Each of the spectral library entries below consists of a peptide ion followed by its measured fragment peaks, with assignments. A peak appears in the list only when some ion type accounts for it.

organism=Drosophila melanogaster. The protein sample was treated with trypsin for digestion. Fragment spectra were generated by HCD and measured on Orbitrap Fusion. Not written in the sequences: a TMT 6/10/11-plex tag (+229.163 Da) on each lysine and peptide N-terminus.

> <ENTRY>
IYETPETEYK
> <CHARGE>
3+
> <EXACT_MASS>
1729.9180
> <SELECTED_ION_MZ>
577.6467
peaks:
[136.076, 13] Y immonium
[199.108, 16] int TP
[203.103, 10] int ET-CO
[213.087, 5] int ET-H2O
[227.103, 22] int PE
[230.170, 52] intact tag
[231.097, 7] int ET
[310.140, 18] int ETP-H2O
[315.259, 26] a1
[328.150, 7] int ETP
[343.254, 50] b1
[376.276, 66] y1
[478.323, 4] a2
[489.262, 5] y6-H2O²⁺
[506.318, 32] b2
[539.339, 100] y2
[607.366, 17] a3
[635.360, 86] b3
[650.371, 9] y3-H2O
[668.382, 31] y3
[708.413, 20] a4
[718.398, 27] b4-H2O
[736.408, 83] b4
[751.420, 3] y4-H2O
[769.430, 36] y4
[880.462, 13] y5-H2O
[898.473, 9] y5
[934.510, 7] a6
[962.504, 14] b6
[977.515, 3] y6-H2O
[995.527, 4] y6
[1045.541, 5] b7-H2O
//
Certainty: 99%